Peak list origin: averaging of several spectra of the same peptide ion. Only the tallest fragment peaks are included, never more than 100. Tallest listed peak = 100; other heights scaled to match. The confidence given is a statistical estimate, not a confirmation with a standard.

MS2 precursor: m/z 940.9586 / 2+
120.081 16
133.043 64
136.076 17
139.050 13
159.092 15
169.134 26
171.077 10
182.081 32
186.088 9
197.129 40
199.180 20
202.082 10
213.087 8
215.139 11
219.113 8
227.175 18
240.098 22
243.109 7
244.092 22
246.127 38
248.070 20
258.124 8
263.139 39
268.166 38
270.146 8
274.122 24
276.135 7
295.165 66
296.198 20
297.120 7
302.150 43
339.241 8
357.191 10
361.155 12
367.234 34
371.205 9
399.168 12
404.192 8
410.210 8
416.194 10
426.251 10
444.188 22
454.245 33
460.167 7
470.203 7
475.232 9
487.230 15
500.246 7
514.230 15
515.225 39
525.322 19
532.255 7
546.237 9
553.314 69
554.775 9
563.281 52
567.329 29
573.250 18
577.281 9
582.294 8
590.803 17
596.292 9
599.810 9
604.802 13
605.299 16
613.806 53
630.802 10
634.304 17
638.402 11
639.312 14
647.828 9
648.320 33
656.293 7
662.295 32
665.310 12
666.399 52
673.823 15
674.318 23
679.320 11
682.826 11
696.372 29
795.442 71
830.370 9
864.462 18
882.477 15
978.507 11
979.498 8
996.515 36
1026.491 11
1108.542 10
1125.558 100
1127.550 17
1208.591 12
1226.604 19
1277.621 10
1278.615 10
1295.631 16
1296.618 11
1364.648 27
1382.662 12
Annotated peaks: 182.08 y1 +Y; 295.17 y2 +L; 197.13 b2 +VP; 296.20 b3 +V; 367.23 b4 +A; 553.31 b5 +W; 666.40 b6 +L; 795.44 b7 +E; 882.48 b8 +S; 996.52 b9 +N; 1125.56 b10 +E; 1226.60 b11 +T; 864.46 b8-H2O; 978.51 b9-H2O; 979.50 b9-NH3; 1108.54 b10-NH3; 1208.59 b11-H2O; 1295.63 b12-H2O; 1296.62 b12-NH3; 169.13 a2; 339.24 a4; 525.32 a5; 638.40 a6; 268.17 int PVA; 357.19 int VAW; 361.16 int SC(cam)I; 371.21 int AWL; 454.25 int PVAW; 460.17 int ESNE; 500.25 int AWLE; 567.33 int PVAWL; 696.37 int PVAWLE; 133.04 immonium C(cam); 136.08 immonium Y; 159.09 immonium W
Peptide candidates:
  VPVAWLESNETSC(cam)ILY 0.95
Monoisotopic mass: 1879.9026 Da
Share of listed intensity explained: 48%
Backbone bonds with an ion: 12 of 15
Source protein: Propionate--CoA ligase (prpE, P77495)
Taxon: Escherichia coli
Stretches of unproven order: V1-P2, S12-I14

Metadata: Origin (species): Escherichia coli. Fragment ions were generated by HCD.